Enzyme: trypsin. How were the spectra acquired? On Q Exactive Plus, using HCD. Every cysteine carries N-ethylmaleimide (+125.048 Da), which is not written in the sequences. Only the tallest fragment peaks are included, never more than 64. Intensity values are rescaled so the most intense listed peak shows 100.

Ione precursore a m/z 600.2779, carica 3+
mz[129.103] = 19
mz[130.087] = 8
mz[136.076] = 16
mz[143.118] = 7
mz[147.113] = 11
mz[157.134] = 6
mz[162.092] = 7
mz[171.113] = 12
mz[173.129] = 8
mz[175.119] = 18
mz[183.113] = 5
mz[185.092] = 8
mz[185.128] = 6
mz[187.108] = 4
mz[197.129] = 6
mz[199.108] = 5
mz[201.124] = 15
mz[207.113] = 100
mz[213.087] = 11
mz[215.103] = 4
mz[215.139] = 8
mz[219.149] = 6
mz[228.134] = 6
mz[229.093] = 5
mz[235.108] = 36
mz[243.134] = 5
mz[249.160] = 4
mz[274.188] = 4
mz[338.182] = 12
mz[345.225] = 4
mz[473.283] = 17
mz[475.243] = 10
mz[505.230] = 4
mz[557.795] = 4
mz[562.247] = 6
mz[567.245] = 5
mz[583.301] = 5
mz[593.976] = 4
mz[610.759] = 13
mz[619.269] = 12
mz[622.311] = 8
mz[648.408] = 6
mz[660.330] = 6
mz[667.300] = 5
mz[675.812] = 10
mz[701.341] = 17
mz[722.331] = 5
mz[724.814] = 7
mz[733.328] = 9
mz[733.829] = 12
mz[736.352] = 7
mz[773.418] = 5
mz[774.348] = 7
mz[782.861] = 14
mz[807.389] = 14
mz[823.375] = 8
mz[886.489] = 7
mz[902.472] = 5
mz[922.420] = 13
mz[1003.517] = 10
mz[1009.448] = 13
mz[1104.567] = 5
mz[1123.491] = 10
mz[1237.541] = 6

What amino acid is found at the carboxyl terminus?
R, that is, arginine.

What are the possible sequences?
1) SFVDLNNSDANFHYR (99%)

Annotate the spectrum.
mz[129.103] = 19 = unknown
mz[130.087] = 8 = unknown
mz[136.076] = 16 = Imm-Y
mz[143.118] = 7 = unknown
mz[147.113] = 11 = unknown
mz[157.134] = 6 = unknown
mz[162.092] = 7 = unknown
mz[171.113] = 12 = unknown
mz[173.129] = 8 = unknown
mz[175.119] = 18 = y1
mz[183.113] = 5 = unknown
mz[185.092] = 8 = unknown
mz[185.128] = 6 = unknown
mz[187.108] = 4 = internal-VD-CO
mz[197.129] = 6 = unknown
mz[199.108] = 5 = unknown
mz[201.124] = 15 = unknown
mz[207.113] = 100 = a2
mz[213.087] = 11 = unknown
mz[215.103] = 4 = internal-VD
mz[215.139] = 8 = unknown
mz[219.149] = 6 = unknown
mz[228.134] = 6 = internal-LN
mz[229.093] = 5 = internal-NN
mz[235.108] = 36 = b2
mz[243.134] = 5 = unknown
mz[249.160] = 4 = unknown
mz[274.188] = 4 = unknown
mz[338.182] = 12 = y2
mz[345.225] = 4 = unknown
mz[473.283] = 17 = unknown
mz[475.243] = 10 = y3
mz[505.230] = 4 = y8++
mz[557.795] = 4 = unknown
mz[562.247] = 6 = y9++
mz[567.245] = 5 = unknown
mz[583.301] = 5 = unknown
mz[593.976] = 4 = unknown
mz[610.759] = 13 = y10-NH3++
mz[619.269] = 12 = y10++
mz[622.311] = 8 = y4
mz[648.408] = 6 = unknown
mz[660.330] = 6 = unknown
mz[667.300] = 5 = y11-NH3++
mz[675.812] = 10 = y11++
mz[701.341] = 17 = unknown
mz[722.331] = 5 = unknown
mz[724.814] = 7 = y12-NH3++
mz[733.328] = 9 = y12++
mz[733.829] = 12 = y12++ M+1
mz[736.352] = 7 = y5
mz[773.418] = 5 = unknown
mz[774.348] = 7 = y13-NH3++
mz[782.861] = 14 = y13++
mz[807.389] = 14 = y6
mz[823.375] = 8 = unknown
mz[886.489] = 7 = unknown
mz[902.472] = 5 = unknown
mz[922.420] = 13 = y7
mz[1003.517] = 10 = unknown
mz[1009.448] = 13 = y8
mz[1104.567] = 5 = unknown
mz[1123.491] = 10 = y9
mz[1237.541] = 6 = y10